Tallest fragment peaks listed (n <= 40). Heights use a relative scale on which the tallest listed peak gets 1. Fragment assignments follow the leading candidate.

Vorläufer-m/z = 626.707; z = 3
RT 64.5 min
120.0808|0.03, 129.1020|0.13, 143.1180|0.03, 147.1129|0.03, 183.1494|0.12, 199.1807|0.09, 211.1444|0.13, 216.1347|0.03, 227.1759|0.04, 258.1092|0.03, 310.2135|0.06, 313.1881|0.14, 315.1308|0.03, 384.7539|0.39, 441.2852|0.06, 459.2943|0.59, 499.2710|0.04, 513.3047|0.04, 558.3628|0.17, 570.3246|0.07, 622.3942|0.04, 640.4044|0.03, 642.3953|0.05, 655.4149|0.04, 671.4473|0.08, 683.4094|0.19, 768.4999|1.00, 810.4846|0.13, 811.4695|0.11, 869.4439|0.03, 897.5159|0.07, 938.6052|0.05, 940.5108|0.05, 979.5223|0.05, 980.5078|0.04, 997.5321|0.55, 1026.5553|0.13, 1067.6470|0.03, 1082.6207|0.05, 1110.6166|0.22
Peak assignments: 129.1020 = y(1)-H2O; 147.1129 = y(1); 183.1494 = internal IP-CO; 211.1444 = internal IP; 216.1347 = internal SK; 258.1092 = internal QE; 310.2135 = internal PLV; 313.1881 = internal PSK; 315.1308 = internal QEG; 384.7539 = y(7)^2; 441.2852 = y(4)-H2O; 459.2943 = y(4); 499.2710 = b(10)^2; 513.3047 = b(5); 558.3628 = y(5); 570.3246 = b(6); 622.3942 = internal PLVPSK; 655.4149 = a(7); 671.4473 = y(6); 683.4094 = b(7); 768.4999 = y(7); 811.4695 = b(8); 938.6052 = y(9); 940.5108 = b(9); 979.5223 = b(10)-H2O; 980.5078 = b(10)-NH3; 997.5321 = b(10); 1067.6470 = y(10); 1082.6207 = a(11); 1110.6166 = b(11)
Sequences that fit:
  KLGVDGIQEGIPLVPSKK, very strong
Modifications: none | Formula: C85H148N22O25 | Intensity explained: 88% | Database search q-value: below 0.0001

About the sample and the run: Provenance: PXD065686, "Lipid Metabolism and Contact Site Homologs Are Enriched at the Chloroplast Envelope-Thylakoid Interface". The sample under study is from Lathyrus oleraceus. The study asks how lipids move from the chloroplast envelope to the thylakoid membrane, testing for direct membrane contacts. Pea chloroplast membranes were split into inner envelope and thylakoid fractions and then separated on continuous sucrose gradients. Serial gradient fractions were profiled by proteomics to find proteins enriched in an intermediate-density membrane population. Protease for the digest: trypsin. Instrument: Orbitrap Eclipse.